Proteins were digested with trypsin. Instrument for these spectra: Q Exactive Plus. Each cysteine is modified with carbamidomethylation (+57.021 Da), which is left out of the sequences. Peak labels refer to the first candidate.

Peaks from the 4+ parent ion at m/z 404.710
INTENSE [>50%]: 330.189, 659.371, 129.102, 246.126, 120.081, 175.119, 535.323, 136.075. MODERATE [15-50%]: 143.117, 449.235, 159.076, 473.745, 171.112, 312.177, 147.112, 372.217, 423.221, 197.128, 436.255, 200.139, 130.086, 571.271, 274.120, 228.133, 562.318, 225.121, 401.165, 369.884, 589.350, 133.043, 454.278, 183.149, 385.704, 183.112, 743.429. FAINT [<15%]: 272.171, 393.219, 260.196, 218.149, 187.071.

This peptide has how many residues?
Its length is 15 residues.

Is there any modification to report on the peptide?
No, nothing to report.

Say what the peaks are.
175.12 y1 | 312.18 y2 | 449.24 y3 | 225.12 y3^2 | 562.32 y4 | 659.37 y5 | 330.19 y5^2 | 423.22 y7^2 | 473.75 y8^2 | 171.11 b2 | 228.13 b3 | 571.27 b6 | 385.70 y6-H2O^2 | 143.12 a2 | 200.14 a3 | 159.08 int(TG) | 187.07 int(GE) | 401.17 int(GLDD)

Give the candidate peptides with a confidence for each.
VAGLDDVTGEPLHHR
Probability: 99%

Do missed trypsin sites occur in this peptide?
Missed sites: 0.

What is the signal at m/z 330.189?
m/z 330.189: y5^2, the last 5 residues (PLHHR), charge 2+.